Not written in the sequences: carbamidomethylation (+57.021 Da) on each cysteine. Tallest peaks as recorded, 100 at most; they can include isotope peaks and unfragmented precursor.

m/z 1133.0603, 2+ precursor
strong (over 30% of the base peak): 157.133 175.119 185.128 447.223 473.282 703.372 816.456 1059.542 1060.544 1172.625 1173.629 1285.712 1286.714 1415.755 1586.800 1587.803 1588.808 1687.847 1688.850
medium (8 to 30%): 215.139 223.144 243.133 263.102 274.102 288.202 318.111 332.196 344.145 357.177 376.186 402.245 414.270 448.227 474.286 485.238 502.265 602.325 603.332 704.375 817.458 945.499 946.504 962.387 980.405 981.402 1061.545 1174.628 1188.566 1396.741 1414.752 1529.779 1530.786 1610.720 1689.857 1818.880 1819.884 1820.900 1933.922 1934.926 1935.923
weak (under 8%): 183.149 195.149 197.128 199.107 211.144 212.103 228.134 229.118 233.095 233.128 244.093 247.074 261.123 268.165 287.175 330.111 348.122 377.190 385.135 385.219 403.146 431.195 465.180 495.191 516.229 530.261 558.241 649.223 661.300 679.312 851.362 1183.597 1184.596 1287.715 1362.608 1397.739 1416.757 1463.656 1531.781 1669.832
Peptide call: ALFDMTGDEIINEITEANLR, 99%
Modifications: none
Calculated mass: 2264.0995 Da
Share of listed intensity explained: 88%
Bond coverage: 18 of 19
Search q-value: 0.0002
Organism: Acetivibrio thermocellus
Measured neutral mass: 2264.106 Da
Ion assignments:
a2: 157.133
y1: 175.119
b2: 185.128
int IT-H2O: 197.128
int IT: 215.139
int IN: 228.134
int MT: 233.095
int EI: 243.133
int NE: 244.093
int DM: 247.074
int FD: 263.102
int TGD: 274.102
y2: 288.202
int DMT-H2O: 330.111
b3: 332.196
int DMT: 348.122
int INE: 357.177
int LFD: 376.186
int LFD isotope: 377.190
y3-NH3: 385.219
y3: 402.245
int TGDE: 403.146
b4: 447.223
b4 isotope: 448.227
y4: 473.282
y4 isotope: 474.286
int FDMT: 495.191
y5: 602.325
y5 isotope: 603.332
b6-H2O: 661.300
b6: 679.312
y6: 703.372
y6 isotope: 704.375
y7: 816.456
y7 isotope: 817.458
b8: 851.362
y8: 945.499
y8 isotope: 946.504
b9-H2O: 962.387
b9: 980.405
b9 isotope: 981.402
y9: 1059.542
y9 isotope: 1060.544
y9 2nd isotope: 1061.545
y10: 1172.625
y10 isotope: 1173.629
y10 2nd isotope: 1174.628
b11-H2O: 1188.566
y11: 1285.712
y11 isotope: 1286.714
y11 2nd isotope: 1287.715
y12-H2O: 1396.741
y12-H2O isotope: 1397.739
y12: 1414.752
y12 isotope: 1415.755
y12 2nd isotope: 1416.757
y13: 1529.779
y13 isotope: 1530.786
y13 2nd isotope: 1531.781
y14: 1586.800
y14 isotope: 1587.803
y14 2nd isotope: 1588.808
y15-H2O: 1669.832
y15: 1687.847
y15 isotope: 1688.850
y15 2nd isotope: 1689.857
y16: 1818.880
y16 isotope: 1819.884
y16 2nd isotope: 1820.900
y17: 1933.922
y17 isotope: 1934.926
y17 2nd isotope: 1935.923

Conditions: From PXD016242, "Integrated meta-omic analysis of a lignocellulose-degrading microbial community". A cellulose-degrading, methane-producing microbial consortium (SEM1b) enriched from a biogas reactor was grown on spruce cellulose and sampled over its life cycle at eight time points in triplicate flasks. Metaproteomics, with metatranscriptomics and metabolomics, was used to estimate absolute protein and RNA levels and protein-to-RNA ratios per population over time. Conditions of this sample: organism: SEM1b microbial consortium (Ruminiclostridium thermocellum, Coprothermobacter proteolyticus, Methanothermobacter thermautotrophicus and others); material: cells from culture; medium: spruce cellulose medium; time: 18 h. Enzymatic digestion was performed using trypsin. The instrument in this experiment was Q Exactive; ions were fragmented by HCD.